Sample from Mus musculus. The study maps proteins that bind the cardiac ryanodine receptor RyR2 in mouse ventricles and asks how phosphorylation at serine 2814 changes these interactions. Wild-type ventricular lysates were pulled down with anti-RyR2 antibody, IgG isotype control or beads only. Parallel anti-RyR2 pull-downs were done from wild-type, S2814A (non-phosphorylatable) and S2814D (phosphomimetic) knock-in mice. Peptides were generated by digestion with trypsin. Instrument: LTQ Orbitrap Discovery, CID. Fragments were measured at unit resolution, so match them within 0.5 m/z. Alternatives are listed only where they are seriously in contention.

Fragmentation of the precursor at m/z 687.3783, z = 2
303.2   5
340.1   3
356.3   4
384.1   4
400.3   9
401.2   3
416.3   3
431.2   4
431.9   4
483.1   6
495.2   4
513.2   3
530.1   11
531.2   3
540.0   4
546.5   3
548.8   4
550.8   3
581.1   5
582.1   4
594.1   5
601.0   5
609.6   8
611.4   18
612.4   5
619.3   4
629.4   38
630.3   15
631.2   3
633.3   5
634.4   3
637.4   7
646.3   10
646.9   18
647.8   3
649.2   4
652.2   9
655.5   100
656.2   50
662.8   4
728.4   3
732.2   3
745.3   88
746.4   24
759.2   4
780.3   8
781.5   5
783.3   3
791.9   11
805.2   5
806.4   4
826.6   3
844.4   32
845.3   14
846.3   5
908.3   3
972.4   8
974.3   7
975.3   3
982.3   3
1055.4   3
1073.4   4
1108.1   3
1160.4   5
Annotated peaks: 303.2 -> y(3), 400.3 -> y(4), 745.3 -> y(7), 844.4 -> y(8), 972.4 -> y(9), 609.6 -> y(12)^2, 530.1 -> b(5), 629.4 -> b(6), 728.4 -> y(7)-NH3, 1055.4 -> y(10)-H2O, 384.1 -> b(4)-H2O, 513.2 -> b(5)-NH3, 611.4 -> b(6)-H2O, 401.2 -> y(4)+i, 531.2 -> b(5)+i, 630.3 -> b(6)+i, 746.4 -> y(7)+i, 845.3 -> y(8)+i
Sequence: [Carbamidomethyl]-VGSTKVPM[Oxidation]TPGVK
ID confidence: moderate
Measured neutral mass: 1372.742 Da